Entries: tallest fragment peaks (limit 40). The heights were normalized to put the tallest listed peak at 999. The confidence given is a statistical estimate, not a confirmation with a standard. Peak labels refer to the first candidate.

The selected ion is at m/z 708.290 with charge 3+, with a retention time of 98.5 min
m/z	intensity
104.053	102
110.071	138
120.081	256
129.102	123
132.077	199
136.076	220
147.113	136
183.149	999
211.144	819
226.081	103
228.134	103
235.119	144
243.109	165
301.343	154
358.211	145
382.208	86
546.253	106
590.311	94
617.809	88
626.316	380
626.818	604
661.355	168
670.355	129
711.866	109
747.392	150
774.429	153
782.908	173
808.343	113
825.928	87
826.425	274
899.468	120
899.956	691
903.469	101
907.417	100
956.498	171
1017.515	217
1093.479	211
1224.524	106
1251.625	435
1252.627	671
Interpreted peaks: y1 = 147.113; y4 = 546.253; y6 = 808.343; y7 = 907.417; y9 = 1093.479; y10 = 1224.524; b2 = 243.109; y1-18 = 129.102; b2-17 = 226.081; immonium M = 104.053; immonium H = 110.071; immonium F = 120.081; immonium Y = 136.076
ID: NQCFGGEYMGEVFDHMMK
Confidence: 0.90
Also possible: none close
Elemental formula: C91H131N23O28S4
Share of listed intensity explained: 20%
Cleavages seen: 7 of 17
Observed mass: 2121.848 Da
Likely co-fragmented peptide: IPIFSAAGLPHNEIAAQICR [z=3] - b2 = 211.144; y5 = 590.311; y7 = 774.429; y8 = 903.469; y9 = 1017.515; y11 = 1251.625

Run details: Source organism: Mus musculus. Sample conditions: strain: C57BL/10J; extract: SDS lysate, MED FASP LysC and trypsin digest. Digestion: trypsin. Measured on Q Exactive HF (HCD).